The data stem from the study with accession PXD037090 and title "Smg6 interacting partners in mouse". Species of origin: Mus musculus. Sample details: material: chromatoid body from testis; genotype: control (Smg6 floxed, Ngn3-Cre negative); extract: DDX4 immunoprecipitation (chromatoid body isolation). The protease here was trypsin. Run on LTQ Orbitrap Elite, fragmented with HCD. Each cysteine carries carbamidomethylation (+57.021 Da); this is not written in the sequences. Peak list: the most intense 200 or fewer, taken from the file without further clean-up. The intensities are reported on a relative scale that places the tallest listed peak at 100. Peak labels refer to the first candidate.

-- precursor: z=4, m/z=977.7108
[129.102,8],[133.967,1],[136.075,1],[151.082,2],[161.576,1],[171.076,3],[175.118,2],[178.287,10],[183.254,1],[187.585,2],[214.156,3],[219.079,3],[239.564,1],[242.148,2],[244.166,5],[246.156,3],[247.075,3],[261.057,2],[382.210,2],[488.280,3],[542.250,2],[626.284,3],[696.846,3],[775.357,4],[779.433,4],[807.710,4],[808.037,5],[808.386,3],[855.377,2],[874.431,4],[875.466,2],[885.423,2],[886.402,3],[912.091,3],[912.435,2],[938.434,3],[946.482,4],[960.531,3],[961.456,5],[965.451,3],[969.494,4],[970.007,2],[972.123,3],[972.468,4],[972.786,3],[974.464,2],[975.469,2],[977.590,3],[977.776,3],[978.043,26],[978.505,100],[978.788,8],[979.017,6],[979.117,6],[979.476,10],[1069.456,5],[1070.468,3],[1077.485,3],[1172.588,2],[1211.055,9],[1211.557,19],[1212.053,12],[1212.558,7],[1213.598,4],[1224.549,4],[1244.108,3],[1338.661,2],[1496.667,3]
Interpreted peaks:
mz,ion
1224.55,y10
1496.67,y13
1077.49,y19^2
1211.06,y22^2
807.71,y22^3
1338.66,y25^2
242.15,b2
775.36,b7
972.12,b28^3
1211.56,b34^3
129.10,y1-18
542.25,b5-17
214.16,a2
382.21,internal PGLN
808.04,y22^3+i
Match: QLTESSEEAKEAAIPGLNEDEVASGKTEQESLCTEK (confidence 0.90)
Molecular formula: C160H263N43O68S; Matched intensity: 19%; Bonds covered: 9 of 35; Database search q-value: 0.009; Protein: Nuclear autoantigenic sperm protein (Nasp, Q99MD9); Species: Mus musculus